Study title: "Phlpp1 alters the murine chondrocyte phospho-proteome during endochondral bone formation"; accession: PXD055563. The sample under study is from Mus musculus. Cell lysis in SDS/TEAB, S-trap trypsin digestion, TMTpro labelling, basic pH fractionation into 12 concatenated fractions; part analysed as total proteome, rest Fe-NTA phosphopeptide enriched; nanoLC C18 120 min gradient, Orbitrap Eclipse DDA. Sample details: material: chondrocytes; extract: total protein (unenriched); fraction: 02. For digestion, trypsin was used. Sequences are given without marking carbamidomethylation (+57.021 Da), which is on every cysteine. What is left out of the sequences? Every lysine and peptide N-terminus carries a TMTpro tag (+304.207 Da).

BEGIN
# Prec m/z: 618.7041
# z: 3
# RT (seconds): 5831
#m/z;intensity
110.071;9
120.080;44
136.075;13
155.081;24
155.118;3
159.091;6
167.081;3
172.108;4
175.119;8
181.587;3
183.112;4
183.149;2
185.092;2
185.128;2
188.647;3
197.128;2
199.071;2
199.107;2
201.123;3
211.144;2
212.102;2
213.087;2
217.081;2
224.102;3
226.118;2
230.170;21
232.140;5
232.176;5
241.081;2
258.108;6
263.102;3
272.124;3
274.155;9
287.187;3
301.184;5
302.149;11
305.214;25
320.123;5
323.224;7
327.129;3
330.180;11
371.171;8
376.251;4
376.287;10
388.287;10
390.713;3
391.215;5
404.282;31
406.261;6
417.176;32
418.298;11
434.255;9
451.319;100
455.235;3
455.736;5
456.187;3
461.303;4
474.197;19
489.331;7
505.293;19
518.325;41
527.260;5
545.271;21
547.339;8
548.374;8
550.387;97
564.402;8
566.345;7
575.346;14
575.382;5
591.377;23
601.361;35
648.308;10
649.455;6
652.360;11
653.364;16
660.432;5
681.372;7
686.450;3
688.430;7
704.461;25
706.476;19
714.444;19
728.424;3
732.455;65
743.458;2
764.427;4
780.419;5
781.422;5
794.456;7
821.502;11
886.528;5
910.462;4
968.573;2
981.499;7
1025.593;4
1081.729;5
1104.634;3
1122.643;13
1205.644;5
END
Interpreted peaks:
- y1, 451.319
- y2, 550.387
- y3, 649.455
- y4, 706.476
- y5, 821.502
- y6, 968.573
- y7, 1025.593
- y8, 1122.643
- b1, 404.282
- b2, 518.325
- b4, 732.455
- b6, 886.528
- b9, 1205.644
- y8-18, 1104.634
- b3-18, 601.361
- b4-18, 714.444
- a1, 376.287
- a3, 591.377
- a4, 704.461
- internal PG, 155.081
- internal IP-28, 183.149
- internal IP, 211.144
- internal FD, 263.102
- internal DGV, 272.124
- internal PGF, 302.149
- internal GFD, 320.123
- internal PGFD, 417.176
- internal PGFDG, 474.197
- immonium F, 120.080
- tag ion, 305.214
Candidate peptides: {"VNTIPGFDGVVK": "almost certain, 99%"}
Formula: C73[13C]14H142N16[15N]4O23
Calculated monoisotopic mass: 1853.0908 Da
Mass error: -0.2 ppm
Share of listed intensity explained: 62%
Cleavages seen: 10 of 11
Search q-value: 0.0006
Taxon: Mus musculus
Neutral mass: 1853.090 Da
Stretches of unproven order: T3-I4